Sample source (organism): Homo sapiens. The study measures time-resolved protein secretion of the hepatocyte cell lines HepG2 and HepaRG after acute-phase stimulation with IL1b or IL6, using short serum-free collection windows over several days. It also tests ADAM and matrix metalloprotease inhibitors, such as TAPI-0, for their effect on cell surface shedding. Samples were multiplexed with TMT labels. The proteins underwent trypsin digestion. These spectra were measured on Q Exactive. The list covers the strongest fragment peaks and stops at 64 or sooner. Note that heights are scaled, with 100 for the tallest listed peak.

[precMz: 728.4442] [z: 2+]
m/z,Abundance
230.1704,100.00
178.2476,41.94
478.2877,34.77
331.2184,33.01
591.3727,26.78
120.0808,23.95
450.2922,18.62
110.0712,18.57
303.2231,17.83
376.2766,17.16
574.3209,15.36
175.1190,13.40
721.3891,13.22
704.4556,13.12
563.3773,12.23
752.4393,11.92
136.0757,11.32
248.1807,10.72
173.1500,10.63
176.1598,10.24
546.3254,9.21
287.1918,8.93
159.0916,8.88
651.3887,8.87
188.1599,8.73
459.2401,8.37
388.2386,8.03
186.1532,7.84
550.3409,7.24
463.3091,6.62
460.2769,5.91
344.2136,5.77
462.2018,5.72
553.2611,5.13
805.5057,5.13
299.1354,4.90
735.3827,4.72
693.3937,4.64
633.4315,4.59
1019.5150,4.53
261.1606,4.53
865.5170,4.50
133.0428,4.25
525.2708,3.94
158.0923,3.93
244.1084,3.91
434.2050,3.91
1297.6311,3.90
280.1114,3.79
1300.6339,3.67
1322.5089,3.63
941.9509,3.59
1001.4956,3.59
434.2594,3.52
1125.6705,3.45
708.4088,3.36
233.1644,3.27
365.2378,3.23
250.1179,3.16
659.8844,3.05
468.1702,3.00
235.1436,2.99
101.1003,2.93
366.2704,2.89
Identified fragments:
230.17 intact tag
478.29 b2
331.22 b1
591.37 b3
120.08 imm F
450.29 a2
303.22 a1
376.28 y1
704.46 b4
563.38 a3
752.44 y5
651.39 y4
550.34 y3
463.31 y2
460.28 b2-H2O
805.51 b5
865.52 y6
1125.67 y8
Possible identities:
* [TMT6plex]-TFLLTTSSK[TMT6plex] [firm, 99%]
PTMs: a TMT 6/10/11-plex tag on the N-terminus and a TMT 6/10/11-plex tag on K9 | Chemical formula: C61[13C]8H116N12[15N]2O19 | Error: -0.8 ppm | Explained intensity: 52% | Bond coverage: 8 of 8 | Organism: Homo sapiens